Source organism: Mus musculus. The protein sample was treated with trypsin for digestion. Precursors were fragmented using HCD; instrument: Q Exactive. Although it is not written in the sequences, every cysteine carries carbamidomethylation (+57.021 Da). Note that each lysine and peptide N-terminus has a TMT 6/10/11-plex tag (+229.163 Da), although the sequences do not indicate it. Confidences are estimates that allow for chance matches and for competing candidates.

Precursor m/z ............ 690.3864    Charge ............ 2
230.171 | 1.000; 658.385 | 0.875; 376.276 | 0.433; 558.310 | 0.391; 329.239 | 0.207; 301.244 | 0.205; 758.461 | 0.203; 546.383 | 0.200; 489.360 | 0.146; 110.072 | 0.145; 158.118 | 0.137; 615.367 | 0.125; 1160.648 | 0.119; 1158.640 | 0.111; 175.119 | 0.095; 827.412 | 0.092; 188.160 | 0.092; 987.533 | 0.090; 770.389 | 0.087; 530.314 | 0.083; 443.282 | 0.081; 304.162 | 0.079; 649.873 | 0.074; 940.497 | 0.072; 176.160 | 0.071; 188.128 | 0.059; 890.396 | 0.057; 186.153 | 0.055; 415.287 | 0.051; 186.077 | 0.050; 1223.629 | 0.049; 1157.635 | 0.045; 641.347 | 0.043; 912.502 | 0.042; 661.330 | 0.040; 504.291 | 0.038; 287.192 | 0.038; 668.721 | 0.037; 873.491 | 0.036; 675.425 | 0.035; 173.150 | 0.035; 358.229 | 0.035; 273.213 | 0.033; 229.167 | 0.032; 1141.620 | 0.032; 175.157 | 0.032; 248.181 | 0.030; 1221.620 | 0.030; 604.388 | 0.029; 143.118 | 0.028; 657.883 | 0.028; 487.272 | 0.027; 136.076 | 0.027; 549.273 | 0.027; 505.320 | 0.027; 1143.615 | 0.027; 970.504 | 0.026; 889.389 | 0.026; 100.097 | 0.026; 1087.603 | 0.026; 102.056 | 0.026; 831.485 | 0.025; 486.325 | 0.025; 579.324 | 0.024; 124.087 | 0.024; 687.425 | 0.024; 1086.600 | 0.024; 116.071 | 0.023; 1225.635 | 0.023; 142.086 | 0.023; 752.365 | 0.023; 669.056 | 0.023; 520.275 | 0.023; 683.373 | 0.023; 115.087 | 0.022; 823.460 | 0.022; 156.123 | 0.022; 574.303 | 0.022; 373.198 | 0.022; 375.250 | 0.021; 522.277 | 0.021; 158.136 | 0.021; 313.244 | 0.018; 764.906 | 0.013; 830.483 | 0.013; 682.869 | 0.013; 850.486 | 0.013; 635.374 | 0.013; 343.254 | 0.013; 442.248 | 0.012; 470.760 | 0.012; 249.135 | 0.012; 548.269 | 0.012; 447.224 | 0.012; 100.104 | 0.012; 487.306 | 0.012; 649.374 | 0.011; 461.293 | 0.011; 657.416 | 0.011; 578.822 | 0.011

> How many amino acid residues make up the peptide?
It contains 8 residues.

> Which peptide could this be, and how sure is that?
VNDM[Oxidation]EGIK
P(correct): 0.99

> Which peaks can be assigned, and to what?
ion	m/z
cleaved tag	230.17
p-CH4SO^2	658.39
y1	376.28
b3	558.31
b1	329.24
a1	301.24
y5-CH4SO	758.46
y3	546.38
y2	489.36
b6-CH4SO	827.41
y7-CH4SO	987.53
b5-CH4SO	770.39
a3	530.31
b2	443.28
b7-CH4SO	940.50
a2	415.29
b4-CH4SO	641.35
y6-CH4SO	873.49
y4	675.43
imm(E)	102.06
y4-H2O	657.42